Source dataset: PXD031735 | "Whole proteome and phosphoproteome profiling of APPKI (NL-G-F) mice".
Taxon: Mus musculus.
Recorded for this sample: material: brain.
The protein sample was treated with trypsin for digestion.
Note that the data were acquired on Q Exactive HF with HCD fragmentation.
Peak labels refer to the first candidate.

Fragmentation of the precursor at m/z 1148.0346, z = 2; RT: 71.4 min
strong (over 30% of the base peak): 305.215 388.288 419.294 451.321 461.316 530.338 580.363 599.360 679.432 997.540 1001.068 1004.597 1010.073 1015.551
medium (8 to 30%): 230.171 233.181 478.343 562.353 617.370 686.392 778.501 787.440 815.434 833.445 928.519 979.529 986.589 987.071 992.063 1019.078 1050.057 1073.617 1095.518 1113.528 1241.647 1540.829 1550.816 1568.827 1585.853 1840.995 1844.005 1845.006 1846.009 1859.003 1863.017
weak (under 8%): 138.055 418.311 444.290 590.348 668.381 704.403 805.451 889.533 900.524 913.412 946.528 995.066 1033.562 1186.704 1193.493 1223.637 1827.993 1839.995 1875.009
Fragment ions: {"y1 +K(tmtpro)": 451.321, "y2 +E": 580.363, "y3 +V": 679.432, "y4 +V": 778.501, "y6 +PE": 1004.597, "b1 +(tmtpro)-R": 461.316, "y2-H2O": 562.353, "y5-H2O": 889.533, "y6-H2O": 986.589, "y7-H3PO4": 1073.617, "y8-H3PO4": 1186.704, "b2-H2O": 530.338, "b3-H3PO4": 617.370, "b5-H3PO4": 913.412, "b7-H3PO4": 1193.493, "whole tag": 305.215}
Suggested sequence: (tmtpro)-RSS(ph)S(ph)ELS(ph)PEVVEK(tmtpro)
Conf.: 50%
Alternative assignments: (tmtpro)-RS(ph)SS(ph)ELS(ph)PEVVEK(tmtpro) - 45%
Taxon: Mus musculus; Measured neutral mass: 2294.055 Da